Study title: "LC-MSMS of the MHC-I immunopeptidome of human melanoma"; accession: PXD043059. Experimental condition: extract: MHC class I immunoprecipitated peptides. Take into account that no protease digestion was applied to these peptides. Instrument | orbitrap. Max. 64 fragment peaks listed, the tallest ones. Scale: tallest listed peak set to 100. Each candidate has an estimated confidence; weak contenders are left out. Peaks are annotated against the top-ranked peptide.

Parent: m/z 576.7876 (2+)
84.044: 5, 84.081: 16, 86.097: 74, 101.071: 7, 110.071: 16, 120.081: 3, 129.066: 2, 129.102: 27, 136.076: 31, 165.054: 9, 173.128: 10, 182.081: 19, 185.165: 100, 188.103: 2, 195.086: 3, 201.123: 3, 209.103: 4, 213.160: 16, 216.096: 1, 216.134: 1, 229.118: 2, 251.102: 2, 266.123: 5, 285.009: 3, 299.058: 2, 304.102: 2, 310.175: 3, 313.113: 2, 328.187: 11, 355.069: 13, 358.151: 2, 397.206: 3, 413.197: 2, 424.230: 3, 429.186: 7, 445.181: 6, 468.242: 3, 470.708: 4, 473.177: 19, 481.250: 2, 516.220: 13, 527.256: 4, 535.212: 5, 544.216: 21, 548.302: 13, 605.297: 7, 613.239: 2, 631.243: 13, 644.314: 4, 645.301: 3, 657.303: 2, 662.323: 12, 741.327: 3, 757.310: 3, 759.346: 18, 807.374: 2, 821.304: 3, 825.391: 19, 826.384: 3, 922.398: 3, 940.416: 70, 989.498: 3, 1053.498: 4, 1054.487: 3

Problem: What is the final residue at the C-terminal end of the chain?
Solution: Tyrosine (Y)

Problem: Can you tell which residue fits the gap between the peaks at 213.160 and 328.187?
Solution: The gap comes to 115.027. The residue that fits is aspartate (D), residue mass 115.027.

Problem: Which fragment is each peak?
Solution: 182.081 y1; 310.175 y2; 397.206 y3; 468.242 y4; 605.297 y5; 662.323 y6; 825.391 y7; 413.197 y7^2; 940.416 y8; 470.708 y8^2; 1053.498 y9; 527.256 y9^2; 213.160 b2; 328.187 b3; 644.314 y6-H2O; 645.301 y6-NH3; 807.374 y7-H2O; 922.398 y8-H2O; 185.165 a2; 195.086 int(GH); 201.123 int(ID-CO); 209.103 int(HA); 216.134 int(SK); 229.118 int(ID); 266.123 int(GHA); 358.151 int(YGH); 424.230 int(HASK); 429.186 int(YGHA); 473.177 int(DYGH); 84.081 K-NH3 immonium; 86.097 L/I immonium; 110.071 H immonium; 136.076 Y immonium

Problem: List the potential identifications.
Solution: VIDYGHASKY (prob. 99%)